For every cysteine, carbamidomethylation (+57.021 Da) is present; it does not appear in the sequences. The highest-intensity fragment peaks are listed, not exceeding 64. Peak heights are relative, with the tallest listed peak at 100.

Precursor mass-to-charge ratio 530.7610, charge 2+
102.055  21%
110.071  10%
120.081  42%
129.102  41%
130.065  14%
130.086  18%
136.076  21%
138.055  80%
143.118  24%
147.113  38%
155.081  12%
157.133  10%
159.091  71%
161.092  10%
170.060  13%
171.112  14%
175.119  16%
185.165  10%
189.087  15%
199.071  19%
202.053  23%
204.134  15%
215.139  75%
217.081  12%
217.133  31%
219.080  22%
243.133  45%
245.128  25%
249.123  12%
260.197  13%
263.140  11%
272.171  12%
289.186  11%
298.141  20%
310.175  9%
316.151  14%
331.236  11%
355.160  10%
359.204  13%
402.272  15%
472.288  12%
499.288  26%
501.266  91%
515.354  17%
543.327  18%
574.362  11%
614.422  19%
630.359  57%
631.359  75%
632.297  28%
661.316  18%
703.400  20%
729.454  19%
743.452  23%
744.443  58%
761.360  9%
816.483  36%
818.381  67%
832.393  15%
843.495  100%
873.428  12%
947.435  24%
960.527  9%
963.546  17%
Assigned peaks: 102.055 -> Imm-E | 129.102 -> y_1-H2O | 130.086 -> y_1-NH3 | 147.113 -> y_1 | 159.091 -> Imm-W | 215.139 -> a_2 | 243.133 -> b_2 | 289.186 -> y_3 | 355.160 -> int PDAA | 501.266 -> y_5 | 632.297 -> y_6 | 818.381 -> y_7 | 947.435 -> y_8
What it could be:
1. IEWMPDAAK (0.99)
Modified residues: none
Formula: C48H73N11O14S
Theoretical neutral mass: 1059.5059 Da
Intensity explained: 32%
Cleavages seen: 6 of 8
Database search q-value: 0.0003
Observed mass: 1059.507 Da
Stretches of unproven order: P5-D6
Further peaks fit a co-eluting peptide: ESVLSAISPR, charge 2, m/z 529.79; its peaks: 175.119 -> y_1 | 217.081 -> b_2 | 272.171 -> y_2 | 316.151 -> b_3 | 359.204 -> y_3 | 472.288 -> y_4 | 543.327 -> y_5 | 630.359 -> y_6

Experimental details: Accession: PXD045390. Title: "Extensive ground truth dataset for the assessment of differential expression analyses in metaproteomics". Cleaved with trypsin. MS2 spectra: HCD, acquired on Orbitrap Exploris 480.